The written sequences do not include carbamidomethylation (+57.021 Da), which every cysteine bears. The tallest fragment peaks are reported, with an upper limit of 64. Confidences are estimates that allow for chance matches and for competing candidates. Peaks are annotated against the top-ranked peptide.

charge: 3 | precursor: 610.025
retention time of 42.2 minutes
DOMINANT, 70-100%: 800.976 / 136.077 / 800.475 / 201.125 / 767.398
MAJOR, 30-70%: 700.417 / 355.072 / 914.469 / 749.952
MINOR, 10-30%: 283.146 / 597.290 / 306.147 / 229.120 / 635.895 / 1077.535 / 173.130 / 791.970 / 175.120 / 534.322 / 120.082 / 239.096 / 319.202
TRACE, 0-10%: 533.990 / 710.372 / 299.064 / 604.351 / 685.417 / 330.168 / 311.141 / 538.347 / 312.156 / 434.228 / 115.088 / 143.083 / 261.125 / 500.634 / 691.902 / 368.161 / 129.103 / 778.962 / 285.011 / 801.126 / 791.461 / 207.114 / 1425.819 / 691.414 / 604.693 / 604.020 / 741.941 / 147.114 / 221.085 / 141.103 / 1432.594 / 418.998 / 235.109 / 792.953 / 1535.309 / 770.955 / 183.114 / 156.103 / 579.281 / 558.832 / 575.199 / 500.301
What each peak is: {"imm(F)": 120.082, "y1": 175.120, "a2": 201.125, "b2": 229.120, "b3-18": 312.156, "b3": 330.168, "y12^3": 500.301, "y13^3": 533.990, "y13^3+i": 534.322, "y4": 538.347, "p-18^3": 604.020, "p-17^3": 604.351, "y10^2": 635.895, "y5": 685.417, "y11-18^2": 691.414, "y11-17^2": 691.902, "y11^2": 700.417, "y12^2": 749.952, "y13-17^2": 791.970, "y13^2": 800.475, "y13^2+i": 800.976}
Candidates:
* DITVESKRTIFLLHR (prob. 99%)
Elemental formula: C82H138N24O23 | Explained intensity: 51% | Cleavages seen: 7 of 14 | From protein: Translin-associated protein X (TSNAX, Q99598) | Organism: Homo sapiens | Neutral mass: 1827.053 Da

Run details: Sample from Homo sapiens. Enzyme: trypsin. The fragments were produced by HCD.